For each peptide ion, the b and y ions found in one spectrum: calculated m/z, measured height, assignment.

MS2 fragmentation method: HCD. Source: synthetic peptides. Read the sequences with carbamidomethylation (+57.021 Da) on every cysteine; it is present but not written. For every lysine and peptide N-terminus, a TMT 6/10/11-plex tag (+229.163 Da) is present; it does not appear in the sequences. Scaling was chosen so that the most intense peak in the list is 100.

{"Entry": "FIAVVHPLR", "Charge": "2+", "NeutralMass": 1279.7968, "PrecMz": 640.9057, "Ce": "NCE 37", "peaks": [[175.119, 87, "y1"], [288.203, 2, "y2"], [377.239, 68, "b1"], [385.256, 38, "y3"], [448.781, 20, "b6(2+)"], [490.323, 37, "b2"], [497.308, 3, "b7(2+)"], [522.315, 17, "y4"], [553.850, 6, "b8(2+)"], [561.360, 66, "b3"], [621.383, 14, "y5"], [660.428, 96, "b4"], [720.452, 17, "y6"], [759.497, 100, "b5"], [791.489, 42, "y7"], [896.556, 28, "b6"], [904.573, 48, "y8"], [993.608, 3, "b7"]]}

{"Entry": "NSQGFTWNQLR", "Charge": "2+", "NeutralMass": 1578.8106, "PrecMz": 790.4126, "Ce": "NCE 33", "peaks": [[175.119, 100, "y1"], [288.203, 15, "y2"], [344.213, 62, "b1"], [431.245, 37, "b2"], [530.305, 24, "y4"], [559.304, 44, "b3"], [575.294, 42, "y9(2+)"], [616.325, 38, "b4"], [716.384, 15, "y5"], [763.394, 86, "b5"], [817.432, 25, "y6"], [864.441, 63, "b6"], [1021.521, 49, "y8"], [1050.521, 25, "b7"], [1149.580, 28, "y9"], [1236.612, 41, "y10"], [1292.622, 30, "b9"]]}

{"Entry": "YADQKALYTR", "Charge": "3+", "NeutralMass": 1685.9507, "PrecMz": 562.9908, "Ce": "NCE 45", "peaks": [[175.119, 100, "y1"], [276.167, 12, "y2"], [393.234, 39, "b1"], [439.230, 14, "y3"], [464.271, 23, "b2"], [532.811, 54, "b5(2+)"], [552.314, 12, "y4"], [554.837, 34, "y7(2+)"], [568.329, 43, "b6(2+)"], [579.298, 76, "b3"], [623.351, 16, "y5"], [624.871, 10, "b7(2+)"], [647.869, 4, "y9(2+)"], [706.403, 3, "b8(2+)"], [707.356, 17, "b4"], [756.927, 4, "b9(2+)"], [1064.614, 4, "b5"], [1108.668, 3, "y7"]]}

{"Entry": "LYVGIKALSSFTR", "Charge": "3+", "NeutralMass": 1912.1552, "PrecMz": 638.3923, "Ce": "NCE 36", "peaks": [[175.119, 100, "y1"], [276.167, 6, "y2"], [343.254, 69, "b1"], [506.318, 39, "b2"], [510.267, 9, "y4"], [566.878, 48, "b6(2+)"], [569.843, 20, "y8(2+)"], [597.299, 18, "y5"], [602.397, 53, "b7(2+)"], [605.386, 23, "b3"], [626.385, 12, "y9(2+)"], [654.896, 51, "y10(2+)"], [658.939, 37, "b8(2+)"], [662.407, 28, "b4"], [702.455, 27, "b9(2+)"], [704.430, 28, "y11(2+)"], [710.383, 12, "y6"], [745.971, 36, "b10(2+)"], [775.492, 14, "b5"], [781.420, 20, "y7"], [785.961, 75, "y12(2+)"], [819.505, 29, "b11(2+)"], [870.029, 39, "b12(2+)"]]}

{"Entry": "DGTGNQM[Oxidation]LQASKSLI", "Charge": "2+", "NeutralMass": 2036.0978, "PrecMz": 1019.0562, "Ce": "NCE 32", "peaks": [[345.197, 100, "b1"], [402.219, 14, "b2"], [503.266, 28, "b3"], [560.288, 15, "b4"], [674.331, 30, "b5"], [689.476, 23, "y4"], [776.508, 55, "y5"], [802.389, 42, "b6"], [847.545, 50, "y6"], [853.451, 48, "b12(2+)"], [896.967, 56, "b13(2+)"], [949.425, 20, "b7"], [953.509, 69, "b14(2+)"], [975.604, 46, "y7"], [1062.509, 15, "b8"], [1088.688, 23, "y8"], [1190.567, 13, "b9"], [1261.604, 13, "b10"], [1692.915, 6, "y14"]]}

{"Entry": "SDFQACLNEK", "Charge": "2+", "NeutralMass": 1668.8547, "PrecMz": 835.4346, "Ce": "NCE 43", "peaks": [[317.202, 16, "b1"], [376.276, 32, "y1"], [432.229, 100, "b2"], [505.318, 13, "y2"], [579.298, 26, "b3"], [619.361, 13, "y3"], [707.356, 43, "b4"], [732.445, 7, "y4"], [778.393, 19, "b5"], [892.476, 7, "y5"], [938.424, 12, "b6"], [963.513, 3, "y6"], [1051.508, 3, "b7"], [1091.572, 2, "y7"], [1165.551, 3, "b8"]]}

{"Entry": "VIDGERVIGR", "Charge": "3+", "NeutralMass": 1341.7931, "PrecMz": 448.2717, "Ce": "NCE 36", "peaks": [[173.116, 1, "y3(2+)"], [175.119, 14, "y1"], [232.140, 11, "y2"], [300.701, 14, "y5(2+)"], [329.239, 16, "b1"], [345.224, 15, "y3"], [393.733, 100, "y7(2+)"], [442.323, 9, "b2"], [444.293, 17, "y4"], [450.261, 11, "b6(2+)"], [451.246, 2, "y8(2+)"], [499.795, 4, "b7(2+)"], [507.788, 7, "y9(2+)"], [556.337, 5, "b8(2+)"], [557.350, 36, "b3"], [584.848, 6, "b9(2+)"], [614.371, 8, "b4"], [743.414, 5, "b5"]]}

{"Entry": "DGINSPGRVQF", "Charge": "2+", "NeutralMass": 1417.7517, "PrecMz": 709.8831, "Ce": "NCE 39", "peaks": [[166.086, 13, "y1"], [345.197, 100, "b1"], [402.219, 72, "b2"], [513.780, 66, "b8(2+)"], [515.303, 56, "b3"], [549.314, 19, "y4"], [563.314, 9, "b9(2+)"], [606.336, 4, "y5"], [627.344, 19, "b10(2+)"], [629.346, 78, "b4"], [703.389, 37, "y6"], [716.378, 75, "b5"], [790.421, 17, "y7"], [813.430, 2, "b6"], [870.452, 16, "b7"], [904.464, 17, "y8"], [1017.548, 4, "y9"], [1074.569, 68, "y10"]]}

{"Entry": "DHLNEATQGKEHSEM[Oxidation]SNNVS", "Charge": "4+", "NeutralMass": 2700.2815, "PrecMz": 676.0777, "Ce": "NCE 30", "peaks": [[106.050, 4, "y1"], [205.118, 5, "y2"], [241.632, 4, "b2(2+)"], [298.174, 5, "b3(2+)"], [345.197, 4, "b1"], [355.195, 18, "b4(2+)"], [419.716, 20, "b5(2+)"], [455.235, 14, "b6(2+)"], [482.256, 24, "b2"], [505.759, 4, "b7(2+)"], [518.288, 1, "b10(3+)"], [561.302, 1, "b11(3+)"], [569.788, 3, "b8(2+)"], [595.340, 5, "b3"], [598.299, 5, "b9(2+)"], [606.988, 8, "b12(3+)"], [635.999, 4, "b13(3+)"], [679.013, 9, "b14(3+)"], [709.383, 3, "b4"], [728.025, 9, "b15(3+)"], [757.036, 4, "b16(3+)"], [776.928, 1, "b10(2+)"], [786.371, 3, "y19(3+)"], [795.050, 28, "b17(3+)"], [833.064, 100, "b18(3+)"], [841.449, 5, "b11(2+)"], [866.087, 4, "b19(3+)"], [909.979, 4, "b12(2+)"]]}

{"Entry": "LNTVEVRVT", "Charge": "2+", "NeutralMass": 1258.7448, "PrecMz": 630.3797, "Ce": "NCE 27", "peaks": [[120.066, 2, "y1"], [219.134, 2, "y2"], [343.254, 16, "b1"], [375.235, 3, "y3"], [457.297, 7, "b2"], [474.303, 81, "y4"], [521.316, 59, "b7(2+)"], [558.345, 7, "b3"], [570.851, 39, "b8(2+)"], [603.346, 3, "y5"], [657.413, 16, "b4"], [702.414, 5, "y6"], [786.456, 100, "b5"], [803.462, 5, "y7"], [885.524, 9, "b6"], [917.505, 21, "y8"]]}

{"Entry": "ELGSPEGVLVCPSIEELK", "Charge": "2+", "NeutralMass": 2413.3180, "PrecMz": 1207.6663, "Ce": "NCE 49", "peaks": [[359.213, 100, "b1"], [376.276, 22, "y1"], [472.297, 37, "b2"], [489.360, 11, "y2"], [529.318, 49, "b3"], [616.350, 45, "b4"], [618.402, 5, "y3"], [713.403, 2, "b5"], [747.445, 3, "y4"], [842.446, 18, "b6"], [860.529, 1, "y5"], [899.467, 35, "b7"], [947.561, 1, "y6"], [998.536, 12, "b8"], [1044.614, 2, "y7"], [1111.620, 4, "b9"]]}

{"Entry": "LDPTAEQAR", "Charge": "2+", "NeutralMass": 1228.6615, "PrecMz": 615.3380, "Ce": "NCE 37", "peaks": [[175.119, 26, "y1"], [246.156, 3, "y2"], [343.254, 17, "b1"], [374.215, 15, "y3"], [458.281, 100, "b2"], [503.257, 2, "y4"], [555.334, 1, "b3"], [574.294, 2, "y5"], [656.382, 8, "b4"], [675.342, 1, "y6"], [727.419, 10, "b5"], [772.395, 92, "y7"], [856.461, 10, "b6"], [887.422, 7, "y8"], [984.520, 4, "b7"], [1055.557, 3, "b8"]]}